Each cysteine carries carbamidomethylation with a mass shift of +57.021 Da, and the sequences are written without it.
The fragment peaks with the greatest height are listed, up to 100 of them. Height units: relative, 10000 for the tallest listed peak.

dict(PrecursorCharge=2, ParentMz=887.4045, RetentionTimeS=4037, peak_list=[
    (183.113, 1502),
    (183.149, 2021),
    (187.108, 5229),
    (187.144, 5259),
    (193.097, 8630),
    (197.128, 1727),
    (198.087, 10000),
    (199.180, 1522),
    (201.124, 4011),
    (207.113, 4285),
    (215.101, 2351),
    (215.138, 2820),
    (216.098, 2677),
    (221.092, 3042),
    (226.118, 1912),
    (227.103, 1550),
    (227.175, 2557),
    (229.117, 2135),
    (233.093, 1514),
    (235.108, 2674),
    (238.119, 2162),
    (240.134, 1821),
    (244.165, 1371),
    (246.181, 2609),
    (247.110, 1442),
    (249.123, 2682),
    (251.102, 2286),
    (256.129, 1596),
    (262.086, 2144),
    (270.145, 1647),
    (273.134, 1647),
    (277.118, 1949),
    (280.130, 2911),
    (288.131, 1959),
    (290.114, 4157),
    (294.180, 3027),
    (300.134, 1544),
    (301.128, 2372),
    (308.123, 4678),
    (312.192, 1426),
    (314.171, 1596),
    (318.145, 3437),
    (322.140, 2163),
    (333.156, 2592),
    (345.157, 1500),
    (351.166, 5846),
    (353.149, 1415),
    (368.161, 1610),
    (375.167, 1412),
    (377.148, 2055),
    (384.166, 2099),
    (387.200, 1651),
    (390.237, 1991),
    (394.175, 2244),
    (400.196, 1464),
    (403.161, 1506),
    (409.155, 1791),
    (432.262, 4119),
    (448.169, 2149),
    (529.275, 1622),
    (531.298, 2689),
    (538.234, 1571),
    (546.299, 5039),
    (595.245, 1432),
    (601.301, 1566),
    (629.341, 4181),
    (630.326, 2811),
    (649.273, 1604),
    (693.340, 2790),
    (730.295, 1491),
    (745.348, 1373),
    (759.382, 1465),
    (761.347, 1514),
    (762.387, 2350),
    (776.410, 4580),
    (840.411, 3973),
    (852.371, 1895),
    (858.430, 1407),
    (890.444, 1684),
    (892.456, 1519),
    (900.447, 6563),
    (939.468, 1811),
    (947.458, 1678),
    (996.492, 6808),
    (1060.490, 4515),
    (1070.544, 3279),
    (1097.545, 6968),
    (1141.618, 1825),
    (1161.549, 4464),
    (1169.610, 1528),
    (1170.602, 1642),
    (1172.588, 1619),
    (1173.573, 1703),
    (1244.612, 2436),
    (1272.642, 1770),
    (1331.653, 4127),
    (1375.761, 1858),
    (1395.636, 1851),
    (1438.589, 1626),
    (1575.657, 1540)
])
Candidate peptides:
  ASGYSFTGYYMNWVK | 0.70
  ASGYSFTGYFM(ox)NWVK | 0.20
Annotated peaks, assuming the first:
- 246.181: y2
- 432.262: y3
- 546.299: y4
- 840.411: y6
- 1060.490: y8
- 1161.549: y9
- 1395.636: y11
- 216.098: b3
- 529.275: y4-NH3
- 198.087: b3-H2O
- 595.245: b6-H2O

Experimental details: Proteins were digested with trypsin. The measurements used Q Exactive as the mass spectrometer and HCD for fragmentation.